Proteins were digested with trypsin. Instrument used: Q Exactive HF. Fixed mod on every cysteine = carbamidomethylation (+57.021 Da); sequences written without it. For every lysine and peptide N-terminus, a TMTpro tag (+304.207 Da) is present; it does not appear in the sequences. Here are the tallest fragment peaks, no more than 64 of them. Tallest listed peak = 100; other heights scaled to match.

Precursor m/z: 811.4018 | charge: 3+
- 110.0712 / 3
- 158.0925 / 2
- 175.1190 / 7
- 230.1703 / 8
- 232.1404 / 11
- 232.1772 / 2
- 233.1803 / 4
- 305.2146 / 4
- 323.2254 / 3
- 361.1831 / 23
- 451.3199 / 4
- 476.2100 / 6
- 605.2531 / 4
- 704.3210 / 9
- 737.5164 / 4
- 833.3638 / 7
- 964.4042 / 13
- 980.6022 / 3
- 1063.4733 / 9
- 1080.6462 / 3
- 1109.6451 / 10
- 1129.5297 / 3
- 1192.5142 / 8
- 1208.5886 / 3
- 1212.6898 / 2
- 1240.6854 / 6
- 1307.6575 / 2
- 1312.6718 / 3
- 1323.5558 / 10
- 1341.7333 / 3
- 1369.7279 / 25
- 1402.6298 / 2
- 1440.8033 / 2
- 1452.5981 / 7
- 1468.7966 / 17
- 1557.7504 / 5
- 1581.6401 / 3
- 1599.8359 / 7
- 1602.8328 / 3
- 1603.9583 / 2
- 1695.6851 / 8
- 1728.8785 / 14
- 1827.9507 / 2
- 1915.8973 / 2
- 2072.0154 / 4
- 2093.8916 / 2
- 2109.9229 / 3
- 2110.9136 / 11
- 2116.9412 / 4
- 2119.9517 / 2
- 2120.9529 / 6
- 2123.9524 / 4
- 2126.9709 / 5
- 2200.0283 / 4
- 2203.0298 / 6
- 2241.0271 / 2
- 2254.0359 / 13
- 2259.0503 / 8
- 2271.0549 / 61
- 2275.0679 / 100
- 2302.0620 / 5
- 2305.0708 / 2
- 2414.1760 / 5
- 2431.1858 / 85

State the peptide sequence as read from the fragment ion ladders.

Charge 3+ and m/z 811.4018 put the neutral mass of the precursor at 2431.184 Da.

y series | from C-terminus | start H2O + H+ (19.018):
y1 175.1190: +156.1012 = R
y2 232.1404: +57.0214 = G
y3 361.1831: +129.0427 = E
y4 476.2100: +115.0269 = D
y5 605.2531: +129.0431 = E
y6 704.3210: +99.0679 = V
y7 833.3638: +129.0428 = E
y8 964.4042: +131.0404 = M
y9 1063.4733: +99.0691 = V
y10 1192.5142: +129.0409 = E
y11 1323.5558: +131.0416 = M
y12 1452.5981: +129.0423 = E
y13 1581.6401: +129.0420 = E
y14 1695.6851: +114.0450 = N
The last y ion falls 736.51 short of MH+, which corresponds to K(+304.21) with the terminal +304.21

Series: b; read from: N-terminus; start: a proton (1.007):
b1 737.5164: +736.5091 = K(+304.21) with the terminal +304.21
b3 980.6022: +243.0858 = a gap that fits D + Q, or E + N, or G + W (order open)
b4 1109.6451: +129.0429 = E
b5 1240.6854: +131.0403 = M
b6 1369.7279: +129.0425 = E
b7 1468.7966: +99.0687 = V
b8 1599.8359: +131.0393 = M
b9 1728.8785: +129.0426 = E
b10 1827.9507: +99.0722 = V
b12 2072.0154: +244.0647 = a gap that fits D + E (order open)
Whole peptide (MH+, less water) minus the last b ion: 342.16 = a gap that fits R + W (order open)

Record: peptide KNEEMEVMEVEDEGR, matched; mass 2431.186 Da, calculated.

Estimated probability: 0.99
Ions assigned: b6 1369.7279, y3 361.1831, b7 1468.7966, b9 1728.8785, y8 964.4042, y2 232.1404, b4 1109.6451, y11 1323.5558, y6 704.3210, y9 1063.4733, y14 1695.6851, y10 1192.5142, b8 1599.8359, y7 833.3638, y12 1452.5981, y1 175.1190, b5 1240.6854, y4 476.2100, whole tag 305.2146, y5 605.2531, b12 2072.0154, b1 737.5164, b3 980.6022, a6 1341.7333, y13 1581.6401, y1-NH3 158.0925, a5 1212.6898, a7 1440.8033, b10 1827.9507